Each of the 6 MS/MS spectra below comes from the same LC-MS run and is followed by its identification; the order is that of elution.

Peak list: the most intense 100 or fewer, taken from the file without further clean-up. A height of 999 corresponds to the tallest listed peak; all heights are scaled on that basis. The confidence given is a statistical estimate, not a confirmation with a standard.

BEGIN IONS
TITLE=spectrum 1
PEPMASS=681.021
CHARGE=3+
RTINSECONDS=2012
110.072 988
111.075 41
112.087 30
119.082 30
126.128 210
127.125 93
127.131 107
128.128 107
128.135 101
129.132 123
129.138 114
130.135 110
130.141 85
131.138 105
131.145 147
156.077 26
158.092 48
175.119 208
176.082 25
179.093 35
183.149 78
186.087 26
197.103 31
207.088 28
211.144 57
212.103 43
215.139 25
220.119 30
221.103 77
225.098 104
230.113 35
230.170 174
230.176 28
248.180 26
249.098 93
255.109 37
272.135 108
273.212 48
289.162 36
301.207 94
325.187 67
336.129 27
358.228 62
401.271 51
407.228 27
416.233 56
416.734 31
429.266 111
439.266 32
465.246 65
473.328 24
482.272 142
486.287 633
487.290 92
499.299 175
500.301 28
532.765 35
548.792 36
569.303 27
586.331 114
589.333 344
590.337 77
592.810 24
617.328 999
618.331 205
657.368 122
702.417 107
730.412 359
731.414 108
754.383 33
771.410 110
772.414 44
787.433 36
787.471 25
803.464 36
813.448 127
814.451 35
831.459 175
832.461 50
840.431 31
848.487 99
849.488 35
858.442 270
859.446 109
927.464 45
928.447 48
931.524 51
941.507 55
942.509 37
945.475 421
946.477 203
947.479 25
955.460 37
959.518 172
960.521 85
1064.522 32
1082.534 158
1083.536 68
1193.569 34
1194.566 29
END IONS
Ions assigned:
- y1 +R, 175.12
- y2 +N, 289.16
- y4 +PI, 499.30
- y5 +S, 586.33
- y6 +A, 657.37
- y7 +N, 771.41
- y8 +S, 858.44
- y9 +S, 945.48
- y10 +H, 1082.53
- b1 +(+229.16)-A, 301.21
- b2 +G, 358.23
- b3 +A, 429.27
- b4 +G, 486.29
- b5 +M, 617.33
- b6 +I, 730.41
- b7 +T, 831.46
- b8 +Q, 959.52
- b9^2 +H, 548.79
- y1-NH3, 158.09
- y2-NH3, 272.14
- y4-NH3, 482.27
- y5-NH3, 569.30
- y7-NH3, 754.38
- y8-H2O, 840.43
- y9-H2O, 927.46
- y9-NH3, 928.45
- y10-H2O, 1064.52
- y10-H2O^2, 532.77
- y11-NH3, 1193.57
- b7-H2O, 813.45
- b8-H2O, 941.51
- a1, 273.21
- a3, 401.27
- a5, 589.33
- a6, 702.42
- a7, 803.46
- a8, 931.52
- int. PI-CO, 183.15
- int. NA, 186.09
- int. HS-CO, 197.10
- int. HS-H2O, 207.09
- int. PI, 211.14
- int. TQ-H2O, 212.10
- int. IT, 215.14
- int. HS, 225.10
- int. TQ, 230.11
- int. PIN, 325.19
- immonium H, 110.07
- immonium R-NH3, 112.09
- whole tag, 230.17
- reporter, 126.13
- reporter, 127.13
- reporter, 127.13
- reporter, 128.13
- reporter, 128.14
- reporter, 129.13
- reporter, 129.14
- reporter, 130.14
- reporter, 130.14
- reporter, 131.14
- reporter, 131.15
- immonium H isotope, 111.08
- b4 isotope, 487.29
- y4 isotope, 500.30
- a5 isotope, 590.34
- b5 isotope, 618.33
- b6 isotope, 731.41
- y7 isotope, 772.41
- b7-H2O isotope, 814.45
- b7 isotope, 832.46
- y8 isotope, 859.45
- b8-H2O isotope, 942.51
- y9 isotope, 946.48
- y9 2nd isotope, 947.48
- b8 isotope, 960.52
- y10 isotope, 1083.54
- y11-NH3 isotope, 1194.57
Top hit: (+229.16)-AGAGMITQHSSNASPINR
Match confidence: confident
Runners-up: nothing close
Mods: a TMT 6/10/11-plex tag on the N-terminus; Taxon: Homo sapiens

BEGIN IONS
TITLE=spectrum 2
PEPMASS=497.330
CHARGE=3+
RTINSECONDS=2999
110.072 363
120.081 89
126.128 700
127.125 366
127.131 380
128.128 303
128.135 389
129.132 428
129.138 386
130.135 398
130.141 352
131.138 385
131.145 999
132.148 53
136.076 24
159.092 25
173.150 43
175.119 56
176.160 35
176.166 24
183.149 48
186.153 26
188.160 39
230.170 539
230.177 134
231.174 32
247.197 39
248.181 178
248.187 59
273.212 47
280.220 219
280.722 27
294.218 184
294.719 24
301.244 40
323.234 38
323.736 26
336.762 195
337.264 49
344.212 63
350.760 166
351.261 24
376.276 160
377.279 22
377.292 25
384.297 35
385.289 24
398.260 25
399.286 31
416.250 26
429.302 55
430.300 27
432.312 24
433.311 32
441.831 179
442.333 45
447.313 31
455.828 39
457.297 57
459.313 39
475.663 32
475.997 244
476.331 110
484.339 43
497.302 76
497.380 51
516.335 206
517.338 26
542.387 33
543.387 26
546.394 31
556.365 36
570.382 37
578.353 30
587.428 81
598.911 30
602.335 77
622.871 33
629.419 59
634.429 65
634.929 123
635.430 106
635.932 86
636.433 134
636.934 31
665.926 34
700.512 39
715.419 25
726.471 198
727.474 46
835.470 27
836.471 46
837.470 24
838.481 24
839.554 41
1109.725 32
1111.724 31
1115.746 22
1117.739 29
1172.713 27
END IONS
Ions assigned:
- y1 +K(+229.16), 376.28
- b1 +(+229.16)-K(+229.16), 587.43
- b1^2, 294.22
- b2 +L, 700.51
- b2^2, 350.76
- b3^2 +P, 399.29
- b4^2 +I, 455.83
- b5^2 +G, 484.34
- y2-CH4SO, 459.31
- y3-CH4SO, 516.34
- y4-CH4SO, 629.42
- y5-CH4SO, 726.47
- y6-CH4SO, 839.55
- b4-NH3^2, 447.31
- precursor-CH4SO^3, 476.00
- whole tag, 230.17
- reporter, 126.13
- reporter, 127.13
- reporter, 127.13
- reporter, 128.13
- reporter, 128.14
- reporter, 129.13
- reporter, 129.14
- reporter, 130.14
- reporter, 130.14
- reporter, 131.14
- reporter, 131.15
- reporter isotope, 132.15
- whole tag isotope, 231.17
- b1^2 isotope, 294.72
- b2^2 isotope, 351.26
- y1 isotope, 377.28
- precursor-CH4SO^3 isotope, 476.33
- y3-CH4SO isotope, 517.34
- y5-CH4SO isotope, 727.47
Top hit: (+229.16)-K(+229.16)LPIGM(+15.99)K(+229.16)
Match confidence: fairly confident
Runners-up: nothing close
Mods: a TMT 6/10/11-plex tag on the N-terminus, a TMT 6/10/11-plex tag on K1, oxidation on M6 and a TMT 6/10/11-plex tag on K7; Taxon: Homo sapiens

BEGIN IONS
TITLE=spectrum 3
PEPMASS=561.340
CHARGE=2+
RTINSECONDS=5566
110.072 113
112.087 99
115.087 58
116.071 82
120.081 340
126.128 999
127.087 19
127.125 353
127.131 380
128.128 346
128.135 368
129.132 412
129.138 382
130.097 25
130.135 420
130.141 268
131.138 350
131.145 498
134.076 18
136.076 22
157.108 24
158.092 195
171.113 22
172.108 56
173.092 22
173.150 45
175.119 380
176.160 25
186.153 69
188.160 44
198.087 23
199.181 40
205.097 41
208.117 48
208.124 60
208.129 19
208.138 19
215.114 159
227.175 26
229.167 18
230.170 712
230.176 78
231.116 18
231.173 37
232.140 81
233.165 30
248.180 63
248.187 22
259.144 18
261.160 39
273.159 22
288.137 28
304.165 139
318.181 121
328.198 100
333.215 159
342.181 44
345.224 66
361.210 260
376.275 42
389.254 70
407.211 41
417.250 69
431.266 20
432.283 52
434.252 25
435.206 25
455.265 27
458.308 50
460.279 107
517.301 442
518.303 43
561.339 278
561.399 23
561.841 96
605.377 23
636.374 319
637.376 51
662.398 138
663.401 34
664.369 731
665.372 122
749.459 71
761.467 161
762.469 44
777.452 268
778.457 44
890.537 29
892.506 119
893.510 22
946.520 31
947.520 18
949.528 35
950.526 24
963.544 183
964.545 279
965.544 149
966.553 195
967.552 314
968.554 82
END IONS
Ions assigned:
- y1 +R, 175.12
- y2 +G, 232.14
- y3 +I, 345.22
- y4 +I, 458.31
- y5 +F, 605.38
- y6 +G, 662.40
- y7 +V, 761.47
- b1 +(+229.16)-M, 361.21
- b2 +V, 460.28
- b3 +G, 517.30
- b4 +F, 664.37
- b5 +I, 777.45
- b6 +I, 890.54
- y1-H2O, 157.11
- y1-NH3, 158.09
- y2-NH3, 215.11
- y3-NH3, 328.20
- a1, 333.22
- a2, 432.28
- a4, 636.37
- a5, 749.46
- precursor^2, 561.34
- int. IG, 171.11
- int. II-CO, 199.18
- int. GF, 205.10
- int. II, 227.18
- int. FI-CO, 233.17
- int. FI, 261.16
- int. VGF, 304.17
- int. GFI, 318.18
- int. VGFI, 417.25
- int. GFII, 431.27
- immonium R-NH3, 112.09
- immonium F, 120.08
- whole tag, 230.17
- reporter, 126.13
- reporter, 127.13
- reporter, 127.13
- reporter, 128.13
- reporter, 128.14
- reporter, 129.13
- reporter, 129.14
- reporter, 130.14
- reporter, 130.14
- reporter, 131.14
- reporter, 131.15
- whole tag isotope, 231.17
- b3 isotope, 518.30
- precursor^2 isotope, 561.84
- a4 isotope, 637.38
- y6 isotope, 663.40
- b4 isotope, 665.37
- y7 isotope, 762.47
- b5 isotope, 778.46
Top hit: (+229.16)-MVGFIIGR
Match confidence: confident
Runners-up: nothing close
Mods: a TMT 6/10/11-plex tag on the N-terminus

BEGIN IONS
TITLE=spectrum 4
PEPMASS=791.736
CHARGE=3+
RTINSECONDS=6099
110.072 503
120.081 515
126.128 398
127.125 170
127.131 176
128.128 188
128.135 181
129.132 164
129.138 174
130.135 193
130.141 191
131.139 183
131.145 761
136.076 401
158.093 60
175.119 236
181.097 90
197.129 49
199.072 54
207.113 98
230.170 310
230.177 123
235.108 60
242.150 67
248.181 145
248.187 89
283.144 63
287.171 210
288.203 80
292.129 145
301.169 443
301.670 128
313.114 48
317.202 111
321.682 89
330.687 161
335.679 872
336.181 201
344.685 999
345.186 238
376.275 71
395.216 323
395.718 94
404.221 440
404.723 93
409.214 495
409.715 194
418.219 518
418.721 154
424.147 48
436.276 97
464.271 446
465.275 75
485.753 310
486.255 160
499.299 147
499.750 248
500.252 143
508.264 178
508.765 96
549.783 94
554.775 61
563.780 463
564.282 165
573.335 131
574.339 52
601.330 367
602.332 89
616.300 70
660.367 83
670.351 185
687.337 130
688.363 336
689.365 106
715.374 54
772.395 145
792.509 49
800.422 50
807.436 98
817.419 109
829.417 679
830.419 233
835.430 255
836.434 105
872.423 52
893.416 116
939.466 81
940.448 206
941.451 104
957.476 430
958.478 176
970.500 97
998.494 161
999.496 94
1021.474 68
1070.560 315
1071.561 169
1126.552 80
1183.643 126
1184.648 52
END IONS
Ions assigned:
- y1 +R, 175.12
- y2 +L, 288.20
- y8, 893.42
- y9 +Q, 1021.47
- b1 +(+229.16)-S, 317.20
- b2 +F, 464.27
- b3 +H, 601.33
- b3^2, 301.17
- b4 +S, 688.36
- b4^2, 344.69
- b5 +F, 835.43
- b5^2, 418.22
- b6 +Y, 998.49
- b6^2, 499.75
- b7 +Q, 1126.55
- b7^2, 563.78
- y1-NH3, 158.09
- y4-CH4SO, 499.30
- y6-CH4SO, 715.37
- y7-CH4SO, 772.40
- y8-CH4SO, 829.42
- y9-CH4SO, 957.48
- y10-CH4SO, 1070.56
- y11-CH4SO, 1183.64
- b4-H2O, 670.35
- b4-H2O^2, 335.68
- b5-H2O, 817.42
- b5-H2O^2, 409.21
- b7-H2O^2, 554.78
- a2, 436.28
- a3, 573.34
- a4, 660.37
- a5, 807.44
- a6, 970.50
- int. SF-CO, 207.11
- int. SF, 235.11
- int. QL, 242.15
- int. YQ, 292.13
- immonium H, 110.07
- immonium F, 120.08
- immonium Y, 136.08
- whole tag, 230.17
- reporter, 126.13
- reporter, 127.13
- reporter, 127.13
- reporter, 128.13
- reporter, 128.14
- reporter, 129.13
- reporter, 129.14
- reporter, 130.14
- reporter, 130.14
- reporter, 131.14
- reporter, 131.15
- b3^2 isotope, 301.67
- b4-H2O^2 isotope, 336.18
- b4^2 isotope, 345.19
- b5-H2O^2 isotope, 409.72
- b5^2 isotope, 418.72
- b2 isotope, 465.28
- b6^2 isotope, 500.25
- b7^2 isotope, 564.28
- a3 isotope, 574.34
- b3 isotope, 602.33
- b4 isotope, 689.37
- y8-CH4SO isotope, 830.42
- b5 isotope, 836.43
- y9-CH4SO isotope, 958.48
- b6 isotope, 999.50
- y10-CH4SO isotope, 1071.56
- y11-CH4SO isotope, 1184.65
Top hit: (+229.16)-SFHSFYQLLQGGSEQM(+15.99)LR
Match confidence: confident
Runners-up: nothing close
Mods: a TMT 6/10/11-plex tag on the N-terminus and oxidation on M16; Taxon: Homo sapiens

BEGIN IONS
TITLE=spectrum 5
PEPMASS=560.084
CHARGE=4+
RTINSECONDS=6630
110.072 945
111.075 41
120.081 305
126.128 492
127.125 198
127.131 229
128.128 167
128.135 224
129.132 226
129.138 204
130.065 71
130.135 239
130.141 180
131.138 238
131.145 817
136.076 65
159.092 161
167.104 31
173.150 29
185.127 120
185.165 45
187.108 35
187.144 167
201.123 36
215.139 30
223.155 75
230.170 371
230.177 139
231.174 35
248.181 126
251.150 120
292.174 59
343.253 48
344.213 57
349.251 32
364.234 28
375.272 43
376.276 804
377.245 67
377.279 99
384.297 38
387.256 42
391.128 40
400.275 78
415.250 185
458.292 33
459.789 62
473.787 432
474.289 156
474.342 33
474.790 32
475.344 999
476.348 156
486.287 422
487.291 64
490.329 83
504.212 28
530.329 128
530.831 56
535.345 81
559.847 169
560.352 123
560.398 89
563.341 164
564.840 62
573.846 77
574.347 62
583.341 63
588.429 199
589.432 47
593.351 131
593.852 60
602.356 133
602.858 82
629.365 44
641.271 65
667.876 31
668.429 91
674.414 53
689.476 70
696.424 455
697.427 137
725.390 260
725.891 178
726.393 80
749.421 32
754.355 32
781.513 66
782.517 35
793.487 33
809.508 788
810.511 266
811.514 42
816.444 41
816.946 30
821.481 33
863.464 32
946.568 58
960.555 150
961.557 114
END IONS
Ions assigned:
- y1 +K(+229.16), 376.28
- y2 +V, 475.34
- y3 +I, 588.43
- y4 +T, 689.48
- b1 +(+229.16)-N, 344.21
- b2 +A, 415.25
- b3 +A, 486.29
- b4 +P, 583.34
- b5 +I, 696.42
- b6 +L, 809.51
- b7 +H, 946.57
- b7^2, 473.79
- b8^2 +L, 530.33
- b9^2 +S, 573.85
- b10^2 +G, 602.36
- b11^2 +M, 667.88
- b12^2 +D, 725.39
- b9-H2O^2, 564.84
- b10-H2O^2, 593.35
- b14-H2O^2, 816.44
- a2, 387.26
- a3, 458.29
- a5, 668.43
- a6, 781.51
- int. TI-CO, 187.14
- int. LS, 201.12
- int. TI, 215.14
- int. LH-CO, 223.16
- int. LH, 251.15
- int. ILH, 364.23
- int. SGMD, 391.13
- immonium H, 110.07
- whole tag, 230.17
- reporter, 126.13
- reporter, 127.13
- reporter, 127.13
- reporter, 128.13
- reporter, 128.14
- reporter, 129.13
- reporter, 129.14
- reporter, 130.14
- reporter, 130.14
- reporter, 131.14
- reporter, 131.15
- immonium H isotope, 111.08
- whole tag isotope, 231.17
- y1 isotope, 377.28
- b7^2 isotope, 474.29
- b7^2 2nd isotope, 474.79
- y2 isotope, 476.35
- b3 isotope, 487.29
- b8^2 isotope, 530.83
- b9^2 isotope, 574.35
- y3 isotope, 589.43
- b10-H2O^2 isotope, 593.85
- b10^2 isotope, 602.86
- b5 isotope, 697.43
- b12^2 isotope, 725.89
- b12^2 2nd isotope, 726.39
- a6 isotope, 782.52
- b6 isotope, 810.51
- b6 2nd isotope, 811.51
- b14-H2O^2 isotope, 816.95
Top hit: (+229.16)-NAAPILHLSGMDVTIVK(+229.16)
Match confidence: confident
Runners-up: nothing close
Mods: a TMT 6/10/11-plex tag on the N-terminus and a TMT 6/10/11-plex tag on K17; Taxon: Homo sapiens

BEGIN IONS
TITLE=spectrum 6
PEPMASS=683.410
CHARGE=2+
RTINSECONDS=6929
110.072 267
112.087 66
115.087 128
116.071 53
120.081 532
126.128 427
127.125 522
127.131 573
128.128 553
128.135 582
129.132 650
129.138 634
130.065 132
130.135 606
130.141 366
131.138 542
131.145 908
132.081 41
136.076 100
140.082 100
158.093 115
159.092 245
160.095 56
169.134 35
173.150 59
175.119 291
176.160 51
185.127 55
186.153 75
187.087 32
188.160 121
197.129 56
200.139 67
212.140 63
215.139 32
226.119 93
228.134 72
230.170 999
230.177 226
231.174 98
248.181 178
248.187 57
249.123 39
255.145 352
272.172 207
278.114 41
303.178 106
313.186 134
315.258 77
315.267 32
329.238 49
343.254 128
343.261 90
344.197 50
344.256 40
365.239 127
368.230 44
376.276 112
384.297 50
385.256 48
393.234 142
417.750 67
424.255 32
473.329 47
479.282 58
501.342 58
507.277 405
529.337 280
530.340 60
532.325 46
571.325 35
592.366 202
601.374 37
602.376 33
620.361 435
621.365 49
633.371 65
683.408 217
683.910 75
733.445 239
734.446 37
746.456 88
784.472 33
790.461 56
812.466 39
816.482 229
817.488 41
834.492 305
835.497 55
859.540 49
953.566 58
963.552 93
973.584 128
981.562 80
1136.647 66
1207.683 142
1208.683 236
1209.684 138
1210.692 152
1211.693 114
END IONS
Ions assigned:
- y1 +R, 175.12
- y2 +P, 272.17
- y3 +L, 385.26
- y4 +F, 532.33
- y5 +T, 633.37
- y6 +I, 746.46
- y7 +I, 859.54
- y8 +N, 973.58
- b1 +(+229.16)-Y, 393.23
- b2 +N, 507.28
- b3 +I, 620.36
- b4 +I, 733.45
- b5 +T, 834.49
- b6 +F, 981.56
- y1-NH3, 158.09
- y2-NH3, 255.15
- y3-NH3, 368.23
- b5-H2O, 816.48
- b6-H2O, 963.55
- a1, 365.24
- a2, 479.28
- a3, 592.37
- a6, 953.57
- precursor^2, 683.41
- int. IT-H2O, 197.13
- int. NI-CO, 200.14
- int. IT, 215.14
- int. NI, 228.13
- int. TF, 249.12
- immonium R-NH3, 112.09
- immonium F, 120.08
- immonium Y, 136.08
- whole tag, 230.17
- reporter, 126.13
- reporter, 127.13
- reporter, 127.13
- reporter, 128.13
- reporter, 128.14
- reporter, 129.13
- reporter, 129.14
- reporter, 130.14
- reporter, 130.14
- reporter, 131.14
- reporter, 131.15
- whole tag isotope, 231.17
- b3 isotope, 621.37
- precursor^2 isotope, 683.91
- b4 isotope, 734.45
- b5-H2O isotope, 817.49
- b5 isotope, 835.50
Top hit: (+229.16)-YNIITFLPR
Match confidence: confident
Runners-up: nothing close
Mods: a TMT 6/10/11-plex tag on the N-terminus; Taxon: Homo sapiens

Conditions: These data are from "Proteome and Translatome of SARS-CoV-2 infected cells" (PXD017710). The sample analysed here came from Homo sapiens. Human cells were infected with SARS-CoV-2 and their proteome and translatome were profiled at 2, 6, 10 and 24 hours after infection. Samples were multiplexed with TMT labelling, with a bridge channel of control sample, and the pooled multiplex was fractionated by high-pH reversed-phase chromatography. Sample details: run type: fraction series; material: cells; fraction: 8. Protein digestion was performed with trypsin. Mass spectrometer Q Exactive HF, fragmentation HCD.